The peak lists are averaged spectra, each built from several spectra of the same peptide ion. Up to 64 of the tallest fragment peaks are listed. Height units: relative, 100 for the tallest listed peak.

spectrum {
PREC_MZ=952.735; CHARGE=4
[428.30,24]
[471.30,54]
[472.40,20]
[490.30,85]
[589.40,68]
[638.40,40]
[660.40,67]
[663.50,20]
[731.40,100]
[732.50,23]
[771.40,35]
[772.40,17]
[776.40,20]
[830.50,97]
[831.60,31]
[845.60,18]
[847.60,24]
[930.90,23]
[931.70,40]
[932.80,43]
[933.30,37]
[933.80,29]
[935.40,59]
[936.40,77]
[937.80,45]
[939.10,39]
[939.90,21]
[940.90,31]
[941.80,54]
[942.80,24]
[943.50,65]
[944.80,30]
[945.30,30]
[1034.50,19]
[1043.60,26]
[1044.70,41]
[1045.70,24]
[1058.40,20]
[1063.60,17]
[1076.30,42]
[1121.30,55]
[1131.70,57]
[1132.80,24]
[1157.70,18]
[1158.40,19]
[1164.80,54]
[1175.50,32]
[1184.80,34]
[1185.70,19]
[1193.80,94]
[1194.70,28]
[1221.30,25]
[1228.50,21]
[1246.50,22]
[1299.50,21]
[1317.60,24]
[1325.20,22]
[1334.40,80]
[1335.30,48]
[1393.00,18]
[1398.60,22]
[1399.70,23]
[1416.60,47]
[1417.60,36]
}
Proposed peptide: TIFQGNPSLYC[+57.0215]AQILVAHSYAVVSPM[+15.9949]LVLSNENR, high
Modifications: carbamidomethylation on C11 and oxidation on M26
Molecular formula: C169H267N45O51S2
Monoisotopic mass: 3806.9124 Da
Bond coverage: 4 of 33
Taxon: Rattus norvegicus
Order taken from the database: T1-Q4, G5-A12, I14-A17, H18-R34
Peak labels: b4 at 490.30; y21++ at 1164.80; b17++ at 939.10; y22++ at 1228.50

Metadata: Species of origin: Rattus norvegicus. Fragmentation mode: CID. Fragment tolerance: 0.5 m/z.